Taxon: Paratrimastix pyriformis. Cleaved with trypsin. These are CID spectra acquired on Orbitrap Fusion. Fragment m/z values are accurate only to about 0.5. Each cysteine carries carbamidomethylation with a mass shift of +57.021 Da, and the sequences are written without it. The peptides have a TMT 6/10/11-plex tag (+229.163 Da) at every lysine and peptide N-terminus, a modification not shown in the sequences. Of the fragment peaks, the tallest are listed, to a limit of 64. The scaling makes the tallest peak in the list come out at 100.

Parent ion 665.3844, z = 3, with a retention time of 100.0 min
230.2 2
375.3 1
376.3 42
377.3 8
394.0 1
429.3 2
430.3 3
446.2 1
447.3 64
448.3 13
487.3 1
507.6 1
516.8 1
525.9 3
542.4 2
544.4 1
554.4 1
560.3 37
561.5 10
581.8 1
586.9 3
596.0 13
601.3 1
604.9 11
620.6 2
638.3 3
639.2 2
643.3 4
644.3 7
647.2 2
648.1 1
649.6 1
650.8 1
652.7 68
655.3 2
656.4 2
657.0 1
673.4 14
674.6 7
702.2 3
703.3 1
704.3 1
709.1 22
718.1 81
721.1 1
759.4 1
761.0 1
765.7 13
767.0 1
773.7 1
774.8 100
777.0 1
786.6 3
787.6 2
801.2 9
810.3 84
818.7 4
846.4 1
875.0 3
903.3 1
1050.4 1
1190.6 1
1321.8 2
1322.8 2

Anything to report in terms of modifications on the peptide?
Yes, record oxidation on M10.

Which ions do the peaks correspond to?
376.3: y1, 447.3: y2, 560.3: y3, 673.4: y4, 786.6: y5, 702.2: b6, 846.4: b8, 1050.4: b10, 525.9: b10^2, 604.9: b12^2, 718.1: b14^2, 774.8: b15^2, 810.3: b16^2, 429.3: y2-H2O, 596.0: b12-H2O^2, 709.1: b14-H2O^2, 765.7: b15-H2O^2, 801.2: b16-H2O^2, 377.3: y1+i, 448.3: y2+i, 561.5: y3+i, 674.6: y4+i, 703.3: b6+i, 787.6: y5+i

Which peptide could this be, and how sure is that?
SLGGGTGSGM(+15.99)GTLLIAK
Confidence: high
Other possibilities: none in contention

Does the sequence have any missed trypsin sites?
Missed sites: 0.

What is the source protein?
Tubulin beta chain (PAPYR_744, A0ABQ8UUD6), residues 138 to 154 (shared; other genes: 1).

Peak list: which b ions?
b6, b8, b10, b12, b14, b15 and b16.